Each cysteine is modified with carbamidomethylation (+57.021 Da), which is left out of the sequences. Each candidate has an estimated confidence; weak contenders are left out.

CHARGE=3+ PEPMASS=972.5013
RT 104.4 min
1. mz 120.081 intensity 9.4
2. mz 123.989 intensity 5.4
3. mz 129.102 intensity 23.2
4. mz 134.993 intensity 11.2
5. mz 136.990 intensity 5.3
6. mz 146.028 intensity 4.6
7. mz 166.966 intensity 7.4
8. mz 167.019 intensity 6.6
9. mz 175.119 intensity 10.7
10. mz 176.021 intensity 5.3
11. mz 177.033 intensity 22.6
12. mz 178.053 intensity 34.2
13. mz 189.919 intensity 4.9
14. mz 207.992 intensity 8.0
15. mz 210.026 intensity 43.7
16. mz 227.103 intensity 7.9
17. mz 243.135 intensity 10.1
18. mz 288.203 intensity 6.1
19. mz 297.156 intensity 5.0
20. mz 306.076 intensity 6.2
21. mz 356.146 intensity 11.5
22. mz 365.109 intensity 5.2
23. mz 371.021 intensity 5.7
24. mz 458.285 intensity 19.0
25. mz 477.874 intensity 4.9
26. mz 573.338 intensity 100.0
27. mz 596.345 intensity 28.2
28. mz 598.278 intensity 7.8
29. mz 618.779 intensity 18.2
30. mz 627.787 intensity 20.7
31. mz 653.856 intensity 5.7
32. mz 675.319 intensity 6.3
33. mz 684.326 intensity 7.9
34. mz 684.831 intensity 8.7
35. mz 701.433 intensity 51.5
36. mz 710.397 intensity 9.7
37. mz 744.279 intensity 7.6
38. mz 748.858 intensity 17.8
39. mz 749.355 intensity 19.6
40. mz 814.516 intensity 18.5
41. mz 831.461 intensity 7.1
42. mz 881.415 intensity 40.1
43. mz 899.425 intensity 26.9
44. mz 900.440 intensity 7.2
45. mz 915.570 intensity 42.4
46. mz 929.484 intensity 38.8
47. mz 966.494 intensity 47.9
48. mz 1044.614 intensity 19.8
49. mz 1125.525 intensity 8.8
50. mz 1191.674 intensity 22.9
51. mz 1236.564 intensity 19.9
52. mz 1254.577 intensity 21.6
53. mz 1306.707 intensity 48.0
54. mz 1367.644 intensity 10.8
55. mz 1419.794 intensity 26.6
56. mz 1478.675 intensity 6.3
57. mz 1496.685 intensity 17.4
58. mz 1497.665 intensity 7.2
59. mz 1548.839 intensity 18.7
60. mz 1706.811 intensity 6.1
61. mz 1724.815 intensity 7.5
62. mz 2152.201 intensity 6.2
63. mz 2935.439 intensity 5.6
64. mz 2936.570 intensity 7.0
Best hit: EPSLRDSNPEEIEIDFETLKPSTLR
Chance of being right: 0.99
Lower-ranked matches: none found
Theoretical neutral mass: 2914.4560 Da | Precursor error: +8.9 ppm
Peak identities:
573.338: y5
701.433: y6
1306.707: y11
966.494: precursor-H2O 3+
915.570: y8
881.415: b8-H2O
929.484: y24 3+
596.345: y10 2+
899.425: b8
1419.794: y12
1191.674: y10
1254.577: b11
627.787: b11 2+
1236.564: b11-H2O
1044.614: y9
749.355: b13 2+ 13C
458.285: y8 2+
1548.839: y13
814.516: y7
618.779: b11-H2O 2+
748.858: b13 2+
1496.685: b13
356.146: int. PEE
1367.644: b12
175.119: y1
243.135: int. EI
710.397: y12 2+
120.081: imm F
1125.525: b10
684.831: b12 2+ 13C
684.326: b12 2+
227.103: b2
598.278: int. PEEIE
1724.815: b15
831.461: y14 2+
1478.675: b13-H2O
675.319: b12-H2O 2+
1706.811: b15-H2O
288.203: y2
653.856: y11 2+

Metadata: Sample: Homo sapiens. Experimental condition: strain: HEK293; material: cells; method: affinity purification LC-MS/MS, Q Exactive; treatment: Nematostella GW182 full-length bait. Protease: trypsin. Fragmentation type: HCD.